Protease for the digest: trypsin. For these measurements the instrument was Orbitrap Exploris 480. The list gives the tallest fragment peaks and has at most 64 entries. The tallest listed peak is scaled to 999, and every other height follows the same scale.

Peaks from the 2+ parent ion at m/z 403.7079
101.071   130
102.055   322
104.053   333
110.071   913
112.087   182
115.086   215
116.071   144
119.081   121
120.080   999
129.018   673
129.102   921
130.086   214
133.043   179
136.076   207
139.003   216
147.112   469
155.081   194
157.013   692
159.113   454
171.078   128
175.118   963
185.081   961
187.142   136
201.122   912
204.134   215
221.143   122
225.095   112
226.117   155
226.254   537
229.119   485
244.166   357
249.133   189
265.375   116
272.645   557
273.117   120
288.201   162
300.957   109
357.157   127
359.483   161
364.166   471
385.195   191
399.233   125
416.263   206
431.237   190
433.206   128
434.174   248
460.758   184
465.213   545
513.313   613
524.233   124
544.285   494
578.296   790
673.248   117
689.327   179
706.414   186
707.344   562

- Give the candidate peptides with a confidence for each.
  {"VELTC[Carbamidomethyl]GK": 0.99}

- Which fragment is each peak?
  [(102.055, "imm(E)"), (129.102, "y1-H2O"), (130.086, "y1-NH3"), (133.043, "imm(C(cam))"), (147.112, "y1"), (201.122, "a2"), (204.134, "y2"), (229.119, "b2"), (364.166, "y3"), (465.213, "y4"), (578.296, "y5"), (689.327, "y6-H2O"), (707.344, "y6")]

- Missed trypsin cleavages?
  None.

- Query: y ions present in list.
  y1, y2, y3, y4, y5 and y6.

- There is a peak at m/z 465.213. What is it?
  Peak at m/z 465.213, assigned y4: the last 4 residues (TCGK), charge 1+.